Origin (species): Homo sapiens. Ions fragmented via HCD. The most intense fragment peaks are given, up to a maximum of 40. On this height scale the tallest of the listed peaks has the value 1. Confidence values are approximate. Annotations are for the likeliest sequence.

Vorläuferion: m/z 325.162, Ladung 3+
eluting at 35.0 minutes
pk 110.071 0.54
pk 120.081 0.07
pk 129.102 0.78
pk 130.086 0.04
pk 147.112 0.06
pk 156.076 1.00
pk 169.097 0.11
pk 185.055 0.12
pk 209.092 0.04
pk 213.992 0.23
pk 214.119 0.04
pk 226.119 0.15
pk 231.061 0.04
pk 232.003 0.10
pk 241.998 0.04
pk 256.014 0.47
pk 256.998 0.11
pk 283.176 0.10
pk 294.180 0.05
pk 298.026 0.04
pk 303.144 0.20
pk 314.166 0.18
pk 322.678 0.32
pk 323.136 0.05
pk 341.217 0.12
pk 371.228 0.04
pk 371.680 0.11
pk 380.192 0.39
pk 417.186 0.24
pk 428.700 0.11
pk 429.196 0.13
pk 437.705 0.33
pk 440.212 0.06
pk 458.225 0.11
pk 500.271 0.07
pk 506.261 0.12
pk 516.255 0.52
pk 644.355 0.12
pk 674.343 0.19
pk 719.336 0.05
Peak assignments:
y1 +H	156.076
y2 +F	303.144
y3 +N	417.186
y4 +V	516.255
y5 +K	644.355
y5 2+	322.678
y6 2+ +D	380.192
y7 2+ +D	437.705
b4	458.225
y5-NH3 2+	314.166
y6-NH3 2+	371.680
y7-H2O 2+	428.700
y7-NH3 2+	429.196
b4-H2O	440.212
internal VN	214.119
internal DD	231.061
Imm-H	110.071
Imm-F	120.081
Top candidate: VDDKVNFH
ID confidence: confident, 99%
Other candidates: none
Calculated monoisotopic mass: 972.4665 Da
Explained intensity: 59%
Backbone bonds with an ion: 7 of 7
Precursor neutral mass: 972.464 Da